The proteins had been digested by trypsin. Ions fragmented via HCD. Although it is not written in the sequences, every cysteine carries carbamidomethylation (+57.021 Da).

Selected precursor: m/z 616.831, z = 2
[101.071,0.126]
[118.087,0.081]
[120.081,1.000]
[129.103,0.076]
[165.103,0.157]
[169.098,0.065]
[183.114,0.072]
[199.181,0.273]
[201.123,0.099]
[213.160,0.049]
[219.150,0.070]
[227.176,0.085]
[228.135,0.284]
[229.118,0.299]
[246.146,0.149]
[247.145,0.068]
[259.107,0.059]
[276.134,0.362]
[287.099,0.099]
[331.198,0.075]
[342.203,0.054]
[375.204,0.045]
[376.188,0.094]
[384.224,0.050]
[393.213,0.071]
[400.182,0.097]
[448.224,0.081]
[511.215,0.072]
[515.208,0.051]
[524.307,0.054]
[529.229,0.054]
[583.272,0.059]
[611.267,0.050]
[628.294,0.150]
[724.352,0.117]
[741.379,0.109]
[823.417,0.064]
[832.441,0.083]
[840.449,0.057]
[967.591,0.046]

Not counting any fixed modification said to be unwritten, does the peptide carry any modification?
None.

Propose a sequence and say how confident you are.
VEDGNILVFQV
Confidence in the match: firm
Not ruled out: n/a

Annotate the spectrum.
101.071 Imm-Q, 118.087 y1, 120.081 Imm-F, 199.181 int. IL-28, 201.123 a2, 213.160 int. LV, 219.150 int. VF-28, 227.176 int. IL, 228.135 y2-18, 229.118 b2, 246.146 y2, 247.145 int. VF, 276.134 int. FQ, 287.099 int. DGN, 375.204 y3-18, 376.188 y3-17, 393.213 y3, 400.182 int. DGNI, 515.208 b5, 611.267 b6-17, 628.294 b6, 724.352 b7-17, 741.379 b7, 823.417 b8-17, 840.449 b8

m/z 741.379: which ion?
The signal at m/z 741.379 is annotated b7: the first 7 residues (VEDGNIL), charge 1+.

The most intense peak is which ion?
At m/z 120.081 the ion is Imm-F, which denotes the immonium ion of phenylalanine.

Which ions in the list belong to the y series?
y1, y2 and y3.

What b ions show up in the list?
b2, b5, b6, b7 and b8.